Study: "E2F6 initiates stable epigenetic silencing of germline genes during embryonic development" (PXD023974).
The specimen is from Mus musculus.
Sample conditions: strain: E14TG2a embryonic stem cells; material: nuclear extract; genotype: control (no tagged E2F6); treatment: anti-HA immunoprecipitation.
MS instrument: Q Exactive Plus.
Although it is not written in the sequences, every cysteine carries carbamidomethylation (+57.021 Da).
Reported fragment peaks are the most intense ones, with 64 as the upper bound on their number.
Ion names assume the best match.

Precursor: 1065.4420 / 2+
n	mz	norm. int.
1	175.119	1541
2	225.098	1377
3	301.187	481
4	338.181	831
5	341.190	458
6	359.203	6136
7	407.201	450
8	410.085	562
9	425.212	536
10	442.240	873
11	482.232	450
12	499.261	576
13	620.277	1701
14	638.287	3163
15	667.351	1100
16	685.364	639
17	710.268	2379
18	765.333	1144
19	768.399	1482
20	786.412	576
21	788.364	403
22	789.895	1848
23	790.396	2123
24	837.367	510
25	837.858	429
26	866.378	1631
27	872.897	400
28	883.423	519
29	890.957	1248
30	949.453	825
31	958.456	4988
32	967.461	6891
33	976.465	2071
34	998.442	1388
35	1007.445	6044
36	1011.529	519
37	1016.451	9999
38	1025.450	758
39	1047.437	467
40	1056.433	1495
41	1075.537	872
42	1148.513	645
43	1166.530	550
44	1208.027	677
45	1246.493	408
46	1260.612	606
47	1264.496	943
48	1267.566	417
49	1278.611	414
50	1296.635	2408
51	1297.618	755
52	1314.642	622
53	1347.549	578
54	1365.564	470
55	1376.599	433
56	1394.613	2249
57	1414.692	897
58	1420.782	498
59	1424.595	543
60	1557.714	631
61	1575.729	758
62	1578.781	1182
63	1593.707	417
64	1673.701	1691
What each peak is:
175.119 y1
225.098 b2
338.181 b3
341.190 y3-H2O
359.203 y3
407.201 b4-H2O
425.212 b4
442.240 y4-H3PO4
482.232 b5
638.287 b7-H3PO4
667.351 y6-H3PO4
765.333 y6
768.399 y7-H3PO4
866.378 y7
883.423 y8-H3PO4
1011.529 y9-H3PO4
1016.451 parent-H3PO4++
1056.433 parent-H2O++
1166.530 b12-H3PO4
1246.493 b12-H2O
1264.496 b12
1267.566 b13-H3PO4
1296.635 y12-H3PO4
1297.618 y12-H3PO4 M+1
1347.549 b13-H2O
1365.564 b13
1376.599 y12-H2O
1394.613 y12
1673.701 b16-H3PO4
Candidate sequences:
1. HSLSGSS[Phospho]PGMKDTPQT[Phospho]PSR [probable]
2. HSLSGS[Phospho]SPGMKDTPQT[Phospho]PSR [unlikely]
The fragments leave the site open.
Calculated monoisotopic mass: 2128.8650 Da | Bonds covered: 9 of 18 | Protein's organism: Mus musculus | Order not shown by the fragments: H1-S2, S6-S7, P8-D12, P14-T16, P17-S18